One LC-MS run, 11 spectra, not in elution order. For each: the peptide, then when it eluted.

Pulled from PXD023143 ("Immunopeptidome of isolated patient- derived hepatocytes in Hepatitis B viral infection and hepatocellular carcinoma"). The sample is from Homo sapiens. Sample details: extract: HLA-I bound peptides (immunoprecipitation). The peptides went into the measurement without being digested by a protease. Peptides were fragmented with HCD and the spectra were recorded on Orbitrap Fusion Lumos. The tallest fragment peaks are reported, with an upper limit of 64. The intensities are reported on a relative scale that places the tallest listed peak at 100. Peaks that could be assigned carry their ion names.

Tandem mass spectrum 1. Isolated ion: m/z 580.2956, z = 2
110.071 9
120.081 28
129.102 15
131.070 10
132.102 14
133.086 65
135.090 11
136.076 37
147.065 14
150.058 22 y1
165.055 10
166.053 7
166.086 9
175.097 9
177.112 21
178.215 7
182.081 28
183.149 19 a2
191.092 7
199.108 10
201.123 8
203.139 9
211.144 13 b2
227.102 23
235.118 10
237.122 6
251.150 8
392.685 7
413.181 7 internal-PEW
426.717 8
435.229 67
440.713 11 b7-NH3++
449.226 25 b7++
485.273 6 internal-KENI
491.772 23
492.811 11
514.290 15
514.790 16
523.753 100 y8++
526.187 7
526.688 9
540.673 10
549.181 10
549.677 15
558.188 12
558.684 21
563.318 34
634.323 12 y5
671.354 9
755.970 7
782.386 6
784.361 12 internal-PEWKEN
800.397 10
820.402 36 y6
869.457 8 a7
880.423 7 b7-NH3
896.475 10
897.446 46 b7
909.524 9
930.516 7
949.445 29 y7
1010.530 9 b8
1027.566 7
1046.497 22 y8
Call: LPEWKENIM 0.99
Eluted at 65.9 min

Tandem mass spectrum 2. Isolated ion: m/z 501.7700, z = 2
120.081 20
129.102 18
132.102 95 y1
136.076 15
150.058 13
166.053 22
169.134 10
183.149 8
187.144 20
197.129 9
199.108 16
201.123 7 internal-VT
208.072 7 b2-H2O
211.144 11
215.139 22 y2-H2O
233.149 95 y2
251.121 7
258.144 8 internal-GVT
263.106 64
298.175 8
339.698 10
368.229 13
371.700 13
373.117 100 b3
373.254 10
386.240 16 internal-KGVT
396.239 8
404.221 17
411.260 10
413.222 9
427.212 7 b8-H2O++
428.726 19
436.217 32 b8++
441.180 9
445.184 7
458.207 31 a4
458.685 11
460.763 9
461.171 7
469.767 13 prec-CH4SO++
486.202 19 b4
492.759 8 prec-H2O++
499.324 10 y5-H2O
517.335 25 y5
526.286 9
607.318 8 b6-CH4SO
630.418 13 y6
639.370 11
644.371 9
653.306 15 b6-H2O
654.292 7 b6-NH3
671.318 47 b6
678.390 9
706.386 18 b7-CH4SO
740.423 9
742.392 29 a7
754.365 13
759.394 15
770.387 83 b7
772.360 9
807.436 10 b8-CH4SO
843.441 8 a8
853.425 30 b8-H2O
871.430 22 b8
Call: (-17.03)-QNM(+15.99)IKGVTL 0.95
Eluted at 62.7 min

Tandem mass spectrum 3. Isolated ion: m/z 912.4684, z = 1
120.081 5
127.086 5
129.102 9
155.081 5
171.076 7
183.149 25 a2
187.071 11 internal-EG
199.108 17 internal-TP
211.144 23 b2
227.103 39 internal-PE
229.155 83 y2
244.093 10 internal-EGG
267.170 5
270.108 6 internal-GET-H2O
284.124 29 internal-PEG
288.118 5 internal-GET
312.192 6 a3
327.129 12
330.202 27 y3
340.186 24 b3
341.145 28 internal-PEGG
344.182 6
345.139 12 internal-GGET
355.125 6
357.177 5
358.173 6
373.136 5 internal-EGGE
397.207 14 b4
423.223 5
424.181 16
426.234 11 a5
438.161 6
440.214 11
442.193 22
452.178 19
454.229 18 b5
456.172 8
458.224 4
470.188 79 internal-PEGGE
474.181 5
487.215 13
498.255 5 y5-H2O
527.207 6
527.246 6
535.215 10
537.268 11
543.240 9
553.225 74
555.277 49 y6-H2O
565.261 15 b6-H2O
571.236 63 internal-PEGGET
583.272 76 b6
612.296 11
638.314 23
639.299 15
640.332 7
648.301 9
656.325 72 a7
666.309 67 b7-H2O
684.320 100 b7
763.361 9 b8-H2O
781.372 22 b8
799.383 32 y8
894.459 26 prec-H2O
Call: LPEGGETPL 0.95
Eluted at 55.3 min

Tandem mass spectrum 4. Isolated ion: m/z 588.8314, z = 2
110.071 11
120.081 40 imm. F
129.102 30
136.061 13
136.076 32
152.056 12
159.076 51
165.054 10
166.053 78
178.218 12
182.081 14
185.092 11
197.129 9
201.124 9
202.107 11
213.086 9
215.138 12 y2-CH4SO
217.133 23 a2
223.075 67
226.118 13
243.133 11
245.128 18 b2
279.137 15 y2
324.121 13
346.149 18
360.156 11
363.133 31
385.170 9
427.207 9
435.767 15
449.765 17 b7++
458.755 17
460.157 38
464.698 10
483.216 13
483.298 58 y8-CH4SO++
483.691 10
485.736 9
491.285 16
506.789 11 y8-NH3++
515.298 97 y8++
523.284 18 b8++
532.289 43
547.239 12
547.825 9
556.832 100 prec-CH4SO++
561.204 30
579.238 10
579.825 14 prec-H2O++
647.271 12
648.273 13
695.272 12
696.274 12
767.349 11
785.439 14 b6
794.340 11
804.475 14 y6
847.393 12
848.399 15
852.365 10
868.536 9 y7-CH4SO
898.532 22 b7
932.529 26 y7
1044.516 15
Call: FPQQRKIM(+15.99)L 0.99
Eluted at 46.2 min

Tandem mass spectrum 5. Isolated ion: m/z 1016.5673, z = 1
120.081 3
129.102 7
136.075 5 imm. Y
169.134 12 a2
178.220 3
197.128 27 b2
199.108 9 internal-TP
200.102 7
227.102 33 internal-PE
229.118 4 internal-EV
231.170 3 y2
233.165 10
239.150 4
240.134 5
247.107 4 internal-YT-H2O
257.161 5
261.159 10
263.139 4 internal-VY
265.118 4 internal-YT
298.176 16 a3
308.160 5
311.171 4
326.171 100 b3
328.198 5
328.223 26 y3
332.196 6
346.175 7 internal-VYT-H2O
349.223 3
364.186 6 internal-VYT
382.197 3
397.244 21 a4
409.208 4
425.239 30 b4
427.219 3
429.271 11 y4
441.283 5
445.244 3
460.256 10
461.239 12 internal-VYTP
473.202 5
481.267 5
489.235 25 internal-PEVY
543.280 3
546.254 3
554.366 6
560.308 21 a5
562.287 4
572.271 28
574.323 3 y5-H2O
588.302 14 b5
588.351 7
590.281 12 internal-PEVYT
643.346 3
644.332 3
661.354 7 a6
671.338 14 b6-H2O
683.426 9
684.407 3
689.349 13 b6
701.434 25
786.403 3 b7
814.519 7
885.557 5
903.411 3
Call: VPEVYTPVL 0.99
Eluted at 77.6 min

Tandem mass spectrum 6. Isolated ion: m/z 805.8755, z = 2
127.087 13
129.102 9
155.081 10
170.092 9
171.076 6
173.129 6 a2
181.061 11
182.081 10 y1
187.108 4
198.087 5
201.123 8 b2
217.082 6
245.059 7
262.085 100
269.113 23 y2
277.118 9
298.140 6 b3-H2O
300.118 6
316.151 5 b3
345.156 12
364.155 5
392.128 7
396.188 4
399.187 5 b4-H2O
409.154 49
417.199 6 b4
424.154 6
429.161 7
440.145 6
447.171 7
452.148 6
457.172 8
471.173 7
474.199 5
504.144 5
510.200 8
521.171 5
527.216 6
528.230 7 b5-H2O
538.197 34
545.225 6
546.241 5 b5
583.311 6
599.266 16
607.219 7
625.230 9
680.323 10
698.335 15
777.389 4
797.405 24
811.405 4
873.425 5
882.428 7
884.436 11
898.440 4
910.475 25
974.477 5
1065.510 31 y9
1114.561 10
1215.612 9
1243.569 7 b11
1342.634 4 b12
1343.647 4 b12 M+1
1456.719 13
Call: VTDTEPEDEKVVSY 0.99
Eluted at 46.5 min

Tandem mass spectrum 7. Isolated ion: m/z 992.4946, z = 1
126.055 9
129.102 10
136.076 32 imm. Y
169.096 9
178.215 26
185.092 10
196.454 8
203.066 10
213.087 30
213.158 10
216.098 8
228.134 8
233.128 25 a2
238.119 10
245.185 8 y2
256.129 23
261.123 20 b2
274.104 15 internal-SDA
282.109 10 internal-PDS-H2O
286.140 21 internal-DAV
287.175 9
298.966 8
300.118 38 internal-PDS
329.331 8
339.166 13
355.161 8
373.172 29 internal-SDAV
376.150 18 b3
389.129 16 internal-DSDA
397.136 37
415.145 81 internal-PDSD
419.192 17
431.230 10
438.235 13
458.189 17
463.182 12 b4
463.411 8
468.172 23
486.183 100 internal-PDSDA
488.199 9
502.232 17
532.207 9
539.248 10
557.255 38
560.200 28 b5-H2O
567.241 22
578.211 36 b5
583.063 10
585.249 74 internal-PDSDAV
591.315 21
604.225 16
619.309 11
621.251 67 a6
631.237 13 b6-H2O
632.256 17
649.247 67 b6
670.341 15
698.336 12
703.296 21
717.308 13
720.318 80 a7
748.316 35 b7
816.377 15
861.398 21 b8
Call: YPDSDAVLI 0.99
Eluted at 73.0 min

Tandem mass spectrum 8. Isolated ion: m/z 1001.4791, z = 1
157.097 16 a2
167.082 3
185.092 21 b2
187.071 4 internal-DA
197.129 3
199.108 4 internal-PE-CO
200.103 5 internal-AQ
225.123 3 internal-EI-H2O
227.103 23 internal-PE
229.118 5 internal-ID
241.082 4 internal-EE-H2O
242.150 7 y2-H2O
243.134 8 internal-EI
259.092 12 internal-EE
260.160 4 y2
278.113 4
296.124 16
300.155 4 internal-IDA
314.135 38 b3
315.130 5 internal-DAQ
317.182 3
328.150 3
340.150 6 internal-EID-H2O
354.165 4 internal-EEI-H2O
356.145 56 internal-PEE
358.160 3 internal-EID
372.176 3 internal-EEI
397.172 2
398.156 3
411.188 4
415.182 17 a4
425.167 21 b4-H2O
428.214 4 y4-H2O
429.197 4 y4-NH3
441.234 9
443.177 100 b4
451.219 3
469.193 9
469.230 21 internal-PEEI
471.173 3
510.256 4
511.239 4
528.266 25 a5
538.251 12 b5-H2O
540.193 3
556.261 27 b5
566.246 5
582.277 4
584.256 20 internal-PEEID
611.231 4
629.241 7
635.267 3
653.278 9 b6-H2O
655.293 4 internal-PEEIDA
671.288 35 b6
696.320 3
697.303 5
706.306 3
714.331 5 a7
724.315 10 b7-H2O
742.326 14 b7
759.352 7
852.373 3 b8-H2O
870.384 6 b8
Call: SPEEIDAQL 0.99
Eluted at 57.7 min

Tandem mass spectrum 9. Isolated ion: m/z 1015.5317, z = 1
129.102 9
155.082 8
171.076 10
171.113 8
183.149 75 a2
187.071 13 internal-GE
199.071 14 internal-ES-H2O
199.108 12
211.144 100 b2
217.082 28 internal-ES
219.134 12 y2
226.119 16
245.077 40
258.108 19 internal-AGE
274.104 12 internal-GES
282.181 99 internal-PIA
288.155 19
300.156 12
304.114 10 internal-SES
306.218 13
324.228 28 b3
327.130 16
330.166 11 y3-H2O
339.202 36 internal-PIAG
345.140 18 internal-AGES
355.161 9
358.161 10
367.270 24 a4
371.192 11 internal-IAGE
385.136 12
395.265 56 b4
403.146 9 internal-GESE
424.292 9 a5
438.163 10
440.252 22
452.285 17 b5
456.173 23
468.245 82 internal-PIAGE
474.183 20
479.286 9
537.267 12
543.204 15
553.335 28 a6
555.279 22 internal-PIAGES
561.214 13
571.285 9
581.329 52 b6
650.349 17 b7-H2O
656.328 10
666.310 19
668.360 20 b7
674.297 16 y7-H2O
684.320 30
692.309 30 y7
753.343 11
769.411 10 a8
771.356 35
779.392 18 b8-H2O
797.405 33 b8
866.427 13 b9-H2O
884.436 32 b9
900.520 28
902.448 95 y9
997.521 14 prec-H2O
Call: IPIAGESESL 0.99
Eluted at 60.8 min

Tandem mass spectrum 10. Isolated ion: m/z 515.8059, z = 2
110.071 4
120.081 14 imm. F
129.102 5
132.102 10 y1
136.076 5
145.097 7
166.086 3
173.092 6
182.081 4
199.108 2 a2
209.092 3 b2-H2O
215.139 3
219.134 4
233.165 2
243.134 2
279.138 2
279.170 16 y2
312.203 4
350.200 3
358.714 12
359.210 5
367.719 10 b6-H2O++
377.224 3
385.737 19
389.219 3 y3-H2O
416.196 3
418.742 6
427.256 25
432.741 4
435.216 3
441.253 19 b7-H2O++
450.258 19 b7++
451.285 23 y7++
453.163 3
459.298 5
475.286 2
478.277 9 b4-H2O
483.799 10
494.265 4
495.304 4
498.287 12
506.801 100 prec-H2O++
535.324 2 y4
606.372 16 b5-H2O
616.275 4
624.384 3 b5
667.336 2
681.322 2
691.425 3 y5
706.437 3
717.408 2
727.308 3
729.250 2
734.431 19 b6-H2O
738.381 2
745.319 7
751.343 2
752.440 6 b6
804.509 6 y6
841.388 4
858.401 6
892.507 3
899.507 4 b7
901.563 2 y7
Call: EPLRKQFL 0.99
Eluted at 45.1 min

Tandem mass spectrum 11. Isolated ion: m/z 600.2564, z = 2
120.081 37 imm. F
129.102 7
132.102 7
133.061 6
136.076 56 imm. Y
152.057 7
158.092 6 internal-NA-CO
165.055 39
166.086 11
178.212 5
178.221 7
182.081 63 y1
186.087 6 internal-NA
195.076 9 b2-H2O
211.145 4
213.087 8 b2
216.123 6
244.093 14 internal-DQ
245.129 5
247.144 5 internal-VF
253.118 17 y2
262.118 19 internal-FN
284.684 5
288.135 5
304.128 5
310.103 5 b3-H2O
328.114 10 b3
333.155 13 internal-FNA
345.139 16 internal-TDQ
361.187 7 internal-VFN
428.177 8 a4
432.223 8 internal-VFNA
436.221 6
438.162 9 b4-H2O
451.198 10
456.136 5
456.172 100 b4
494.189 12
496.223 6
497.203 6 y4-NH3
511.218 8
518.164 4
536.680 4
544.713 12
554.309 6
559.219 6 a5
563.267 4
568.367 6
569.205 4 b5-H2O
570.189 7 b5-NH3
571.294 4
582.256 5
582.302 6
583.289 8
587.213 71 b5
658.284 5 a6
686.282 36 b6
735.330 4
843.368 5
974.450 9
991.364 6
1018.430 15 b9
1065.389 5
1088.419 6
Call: (-17.03)-QTDQMVFNAY 0.99
Eluted at 81.6 min